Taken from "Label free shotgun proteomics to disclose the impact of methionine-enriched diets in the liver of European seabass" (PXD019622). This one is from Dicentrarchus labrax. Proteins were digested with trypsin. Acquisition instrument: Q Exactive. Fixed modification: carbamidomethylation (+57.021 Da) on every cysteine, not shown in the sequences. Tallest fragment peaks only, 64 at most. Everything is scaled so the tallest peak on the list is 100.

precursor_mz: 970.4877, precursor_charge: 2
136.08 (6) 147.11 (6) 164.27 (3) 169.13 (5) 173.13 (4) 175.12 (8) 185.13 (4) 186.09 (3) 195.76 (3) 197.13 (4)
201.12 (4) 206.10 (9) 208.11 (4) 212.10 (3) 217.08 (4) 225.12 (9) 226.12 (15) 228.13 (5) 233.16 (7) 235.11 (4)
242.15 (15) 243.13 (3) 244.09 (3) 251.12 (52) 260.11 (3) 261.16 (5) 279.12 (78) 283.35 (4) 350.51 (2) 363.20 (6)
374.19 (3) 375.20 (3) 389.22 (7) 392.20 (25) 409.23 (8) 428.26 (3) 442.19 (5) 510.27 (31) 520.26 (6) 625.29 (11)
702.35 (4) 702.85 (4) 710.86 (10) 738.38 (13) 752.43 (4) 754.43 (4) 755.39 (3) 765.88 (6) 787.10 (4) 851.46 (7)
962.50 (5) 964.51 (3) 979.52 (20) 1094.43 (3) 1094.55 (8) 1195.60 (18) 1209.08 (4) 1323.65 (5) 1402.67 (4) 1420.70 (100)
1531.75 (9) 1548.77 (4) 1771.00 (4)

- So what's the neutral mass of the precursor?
  (m/z − 1.00728) × 2 = 1938.961 Da.

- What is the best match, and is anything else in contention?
  MFLQPQTDQLLDFSTR 0.99

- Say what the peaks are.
  y1 at 175.12; y3 at 363.20; y4 at 510.27; y5 at 625.29; y6 at 738.38; y7 at 851.46; y8 at 979.52; y9 at 1094.55; y10 at 1195.60; y11 at 1323.65; y12 at 1420.70; y12²⁺ at 710.86; y13 at 1548.77; b2 at 279.12; b3 at 392.20; b4 at 520.26; y8-NH3 at 962.50; y12-NH3²⁺ at 702.35; y13-NH3 at 1531.75; y13-H2O²⁺ at 765.88; b3-H2O at 374.19; a2 at 251.12; int. TD at 217.08; int. QP at 226.12; int. FL-CO at 233.16; int. FS at 235.11; int. LQ at 242.15; int. DQ at 244.09; int. FL at 261.16; int. FLQ at 389.22; int. PQTD at 442.19; y12-NH3²⁺ M+1 at 702.85

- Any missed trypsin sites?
  Zero missed sites.

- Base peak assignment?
  m/z: 1420.70 | Ion: y12 | Description: the last 12 residues (PQTDQLLDFSTR), charge 1+

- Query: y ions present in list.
  y1, y3, y4, y5, y6, y7, y8, y9, y10, y11, y12 and y13.

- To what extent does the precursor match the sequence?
  The error is +5.1 ppm relative to the theoretical m/z of 970.4828.